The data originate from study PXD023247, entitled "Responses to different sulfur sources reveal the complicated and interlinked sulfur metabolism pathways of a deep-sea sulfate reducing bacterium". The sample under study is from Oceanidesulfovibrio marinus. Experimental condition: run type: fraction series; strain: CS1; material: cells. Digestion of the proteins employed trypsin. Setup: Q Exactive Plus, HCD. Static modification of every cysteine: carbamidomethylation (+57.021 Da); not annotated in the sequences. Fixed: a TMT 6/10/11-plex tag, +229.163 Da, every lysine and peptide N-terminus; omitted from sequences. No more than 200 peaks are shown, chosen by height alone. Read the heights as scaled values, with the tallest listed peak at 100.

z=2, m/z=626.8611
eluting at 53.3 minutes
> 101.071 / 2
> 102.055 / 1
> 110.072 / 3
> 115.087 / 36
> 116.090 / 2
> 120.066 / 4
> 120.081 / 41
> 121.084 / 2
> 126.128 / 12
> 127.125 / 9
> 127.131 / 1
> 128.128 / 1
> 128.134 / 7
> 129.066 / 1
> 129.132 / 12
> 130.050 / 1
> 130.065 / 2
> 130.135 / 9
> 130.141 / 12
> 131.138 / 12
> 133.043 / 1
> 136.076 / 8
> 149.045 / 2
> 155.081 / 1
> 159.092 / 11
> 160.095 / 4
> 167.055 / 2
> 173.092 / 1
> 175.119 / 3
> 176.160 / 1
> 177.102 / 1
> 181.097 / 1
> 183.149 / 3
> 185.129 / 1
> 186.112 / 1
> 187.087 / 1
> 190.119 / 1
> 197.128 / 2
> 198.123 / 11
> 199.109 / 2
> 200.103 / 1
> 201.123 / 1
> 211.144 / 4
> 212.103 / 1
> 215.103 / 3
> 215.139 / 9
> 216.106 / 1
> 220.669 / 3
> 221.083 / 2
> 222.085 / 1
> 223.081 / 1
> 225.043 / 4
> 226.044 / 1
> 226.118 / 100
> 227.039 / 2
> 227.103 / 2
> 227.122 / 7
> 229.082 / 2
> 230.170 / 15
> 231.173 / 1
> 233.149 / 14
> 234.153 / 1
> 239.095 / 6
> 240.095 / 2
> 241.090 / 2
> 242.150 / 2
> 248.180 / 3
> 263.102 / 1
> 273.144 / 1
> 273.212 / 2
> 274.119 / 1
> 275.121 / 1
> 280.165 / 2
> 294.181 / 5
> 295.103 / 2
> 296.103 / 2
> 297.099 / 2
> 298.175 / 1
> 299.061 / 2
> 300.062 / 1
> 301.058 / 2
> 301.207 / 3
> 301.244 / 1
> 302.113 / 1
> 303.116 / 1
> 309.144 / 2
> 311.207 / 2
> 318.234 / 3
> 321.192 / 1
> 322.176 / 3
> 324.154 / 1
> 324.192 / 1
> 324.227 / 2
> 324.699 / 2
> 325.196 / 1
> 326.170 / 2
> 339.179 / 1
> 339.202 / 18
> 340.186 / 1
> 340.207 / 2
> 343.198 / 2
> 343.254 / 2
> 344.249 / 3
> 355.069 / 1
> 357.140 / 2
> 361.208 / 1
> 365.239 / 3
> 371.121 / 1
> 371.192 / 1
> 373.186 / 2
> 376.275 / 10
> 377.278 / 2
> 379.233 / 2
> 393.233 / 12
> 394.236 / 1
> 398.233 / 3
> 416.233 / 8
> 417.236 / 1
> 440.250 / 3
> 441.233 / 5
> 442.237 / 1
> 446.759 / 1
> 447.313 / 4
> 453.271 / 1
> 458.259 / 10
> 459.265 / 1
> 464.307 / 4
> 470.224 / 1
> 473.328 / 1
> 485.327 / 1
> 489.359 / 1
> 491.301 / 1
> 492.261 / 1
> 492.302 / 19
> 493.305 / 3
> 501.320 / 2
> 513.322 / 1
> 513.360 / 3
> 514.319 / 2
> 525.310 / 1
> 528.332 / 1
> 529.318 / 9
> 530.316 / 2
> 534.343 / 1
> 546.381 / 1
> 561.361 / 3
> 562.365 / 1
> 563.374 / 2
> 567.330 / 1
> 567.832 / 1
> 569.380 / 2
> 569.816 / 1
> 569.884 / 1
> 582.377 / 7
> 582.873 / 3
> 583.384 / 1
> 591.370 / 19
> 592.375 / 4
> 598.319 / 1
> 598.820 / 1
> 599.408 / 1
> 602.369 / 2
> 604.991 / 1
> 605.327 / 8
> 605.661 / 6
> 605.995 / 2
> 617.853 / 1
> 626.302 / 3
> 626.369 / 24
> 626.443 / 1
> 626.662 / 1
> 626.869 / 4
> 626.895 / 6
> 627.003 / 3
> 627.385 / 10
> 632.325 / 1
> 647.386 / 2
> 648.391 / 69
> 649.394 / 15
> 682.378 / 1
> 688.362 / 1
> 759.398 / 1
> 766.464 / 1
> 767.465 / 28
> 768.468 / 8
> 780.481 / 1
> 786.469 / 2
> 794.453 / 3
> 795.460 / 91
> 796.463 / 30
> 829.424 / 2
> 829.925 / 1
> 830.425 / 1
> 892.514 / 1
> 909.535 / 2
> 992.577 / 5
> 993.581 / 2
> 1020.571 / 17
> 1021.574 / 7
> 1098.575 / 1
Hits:
  YVVGFPQLT 99%
Calculated monoisotopic mass: 1251.7066 Da; Explained intensity: 66%; Cleavages seen: 8 of 8; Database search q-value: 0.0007; Source protein: Outer membrane homotrimeric porin (DQK91_00960, A0A6P1ZL49); Species: Oceanidesulfovibrio marinus; Precursor neutral mass: 1251.708 Da; Residues the ladder does not order: none
Peak annotations: {"101.071": "immonium Q", "102.055": "y1-H2O", "120.066": "y1", "120.081": "immonium F", "121.084": "immonium F+i", "126.128": "reporter ion", "127.125": "reporter ion", "127.131": "reporter ion", "128.128": "reporter ion", "128.134": "reporter ion", "129.132": "reporter ion", "130.135": "reporter ion", "130.141": "reporter ion", "131.138": "reporter ion", "136.076": "immonium Y", "198.123": "internal-PQ-CO", "215.139": "y2-H2O", "226.118": "internal-PQ", "227.122": "internal-PQ+i", "230.170": "intact tag", "231.173": "intact tag+i", "233.149": "y2", "234.153": "y2+i", "242.150": "internal-QL", "339.202": "internal-PQL", "340.207": "internal-PQL+i", "343.198": "y3-H2O", "361.208": "y3", "365.239": "a1", "373.186": "internal-FPQ", "393.233": "b1", "394.236": "b1+i", "440.250": "y4-H2O", "441.233": "y4-NH3", "442.237": "y4-NH3+i", "458.259": "y4", "459.265": "y4+i", "464.307": "a2", "492.302": "b2", "493.305": "b2+i", "563.374": "a3", "591.370": "b3", "592.375": "b3+i", "605.327": "y5", "617.853": "prec-H2O^2", "648.391": "b4", "649.394": "b4+i", "767.465": "a5", "768.468": "a5+i", "795.460": "b5", "796.463": "b5+i", "892.514": "b6", "992.577": "a7", "993.581": "a7+i", "1020.571": "b7", "1021.574": "b7+i"}